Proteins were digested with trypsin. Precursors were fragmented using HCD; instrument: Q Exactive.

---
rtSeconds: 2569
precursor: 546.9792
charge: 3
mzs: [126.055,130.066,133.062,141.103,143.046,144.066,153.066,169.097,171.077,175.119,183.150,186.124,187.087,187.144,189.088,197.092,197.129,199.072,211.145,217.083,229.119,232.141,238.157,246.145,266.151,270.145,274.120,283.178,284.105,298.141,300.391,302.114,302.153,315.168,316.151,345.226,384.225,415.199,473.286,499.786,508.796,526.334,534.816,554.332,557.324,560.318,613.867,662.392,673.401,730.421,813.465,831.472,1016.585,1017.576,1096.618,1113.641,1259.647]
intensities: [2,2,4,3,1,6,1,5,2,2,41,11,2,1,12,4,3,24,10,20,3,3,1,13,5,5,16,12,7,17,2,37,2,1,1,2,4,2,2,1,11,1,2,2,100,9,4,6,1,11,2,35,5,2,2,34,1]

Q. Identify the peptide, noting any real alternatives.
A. DTVPIPK(cam)TGLSQLGR
ID confidence: fairly confident, 90%

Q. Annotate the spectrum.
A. y1+ = 175.119; internal PI-CO = 183.150; a2+ = 189.088; internal VP = 197.129; b2-H2O+ = 199.072; internal PI = 211.145; b2+ = 217.083; y2+ = 232.141; internal PK(cam) = 283.178; b3-H2O+ = 298.141; b3+ = 316.151; y3+ = 345.226; internal PK(cam)T = 384.225; y4+ = 473.286; y9++ = 508.796; internal PK(cam)TGL = 554.332; y10++ = 557.324; y5+ = 560.318; y11++ = 613.867; y12++ = 662.392; y6+ = 673.401; y7+ = 730.421; y8-H2O+ = 813.465; y8+ = 831.472; y9+ = 1016.585; y10-NH3+ = 1096.618; y10+ = 1113.641